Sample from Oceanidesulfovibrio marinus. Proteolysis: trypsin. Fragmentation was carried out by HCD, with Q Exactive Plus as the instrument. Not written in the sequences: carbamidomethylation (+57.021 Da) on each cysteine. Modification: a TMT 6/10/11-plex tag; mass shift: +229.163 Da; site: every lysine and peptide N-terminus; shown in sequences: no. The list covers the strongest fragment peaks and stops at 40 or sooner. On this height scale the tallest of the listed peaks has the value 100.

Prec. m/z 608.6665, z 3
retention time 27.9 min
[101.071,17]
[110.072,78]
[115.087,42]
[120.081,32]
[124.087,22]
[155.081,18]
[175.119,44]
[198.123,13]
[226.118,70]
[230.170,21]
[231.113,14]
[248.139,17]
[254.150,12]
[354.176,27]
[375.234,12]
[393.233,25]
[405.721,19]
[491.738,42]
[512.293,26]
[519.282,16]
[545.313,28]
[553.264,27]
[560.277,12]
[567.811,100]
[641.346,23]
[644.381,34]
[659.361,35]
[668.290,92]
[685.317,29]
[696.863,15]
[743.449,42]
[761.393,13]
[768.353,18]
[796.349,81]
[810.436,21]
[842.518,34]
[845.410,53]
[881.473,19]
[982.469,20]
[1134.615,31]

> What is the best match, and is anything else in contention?
1) TVDVVVHGIDEQQR (confidence 99%)

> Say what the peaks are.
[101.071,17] Q immonium
[110.072,78] H immonium
[115.087,42] none
[120.081,32] none
[124.087,22] none
[155.081,18] none
[175.119,44] y1+
[198.123,13] none
[226.118,70] none
[230.170,21] intact tag
[231.113,14] none
[248.139,17] none
[254.150,12] none
[354.176,27] none
[375.234,12] none
[393.233,25] none
[405.721,19] none
[491.738,42] y8++
[512.293,26] none
[519.282,16] none
[545.313,28] b3+
[553.264,27] none
[560.277,12] y4+
[567.811,100] none
[641.346,23] none
[644.381,34] b4+
[659.361,35] none
[668.290,92] none
[685.317,29] none
[696.863,15] none
[743.449,42] b5+
[761.393,13] none
[768.353,18] none
[796.349,81] none
[810.436,21] none
[842.518,34] b6+
[845.410,53] y7+
[881.473,19] none
[982.469,20] y8+
[1134.615,31] none

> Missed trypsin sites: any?
There are none.

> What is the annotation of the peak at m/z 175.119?
Identity of m/z 175.119: y1+ - the last residue (R), charge 1+.